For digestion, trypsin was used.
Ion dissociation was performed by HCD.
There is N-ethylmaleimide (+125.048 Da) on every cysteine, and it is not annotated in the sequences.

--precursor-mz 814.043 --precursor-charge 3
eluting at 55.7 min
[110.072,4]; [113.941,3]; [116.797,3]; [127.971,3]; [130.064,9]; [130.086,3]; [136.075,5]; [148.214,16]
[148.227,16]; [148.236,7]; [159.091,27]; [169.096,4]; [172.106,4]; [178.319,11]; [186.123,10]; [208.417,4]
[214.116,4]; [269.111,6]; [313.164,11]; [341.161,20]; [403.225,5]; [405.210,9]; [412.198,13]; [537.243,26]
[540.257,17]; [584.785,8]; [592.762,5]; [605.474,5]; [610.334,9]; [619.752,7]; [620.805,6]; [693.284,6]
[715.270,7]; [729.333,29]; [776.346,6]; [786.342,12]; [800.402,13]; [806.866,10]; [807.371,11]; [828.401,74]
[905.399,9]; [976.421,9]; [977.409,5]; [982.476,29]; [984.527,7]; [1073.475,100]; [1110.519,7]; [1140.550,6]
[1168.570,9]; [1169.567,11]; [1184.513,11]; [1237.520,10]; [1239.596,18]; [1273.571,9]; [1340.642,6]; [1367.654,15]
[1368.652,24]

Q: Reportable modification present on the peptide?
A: No, nothing to report.

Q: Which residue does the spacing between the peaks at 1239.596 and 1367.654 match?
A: The gap equals 128.058 and corresponds to glutamine (Q), which has a residue mass of 128.059.

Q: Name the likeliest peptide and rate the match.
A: {"RWEAGEVPGWAQPAEEDEQQK": 0.99}

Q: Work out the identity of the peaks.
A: y9 (1073.475) | b7 (828.401) | b6 (729.333) | b9 (982.476) | imm. W (159.091) | y9(2+) (537.243) | b12 M+1 (1368.652) | int PGW (341.161) | b11 (1239.596) | int PGWAQ (540.257) | b12 (1367.654) | int PGWA (412.198) | a7 (800.402) | y10-NH3 (1184.513) | y14(2+) M+1 (807.371) | b10 M+1 (1169.567) | y14(2+) (806.866) | y7 (905.399) | y8 (976.421) | b10 (1168.570) | b10(2+) (584.785) | y6 (776.346) | y10-NH3(2+) (592.762) | y3 (403.225) | int PA (169.096) | y1-NH3 (130.086)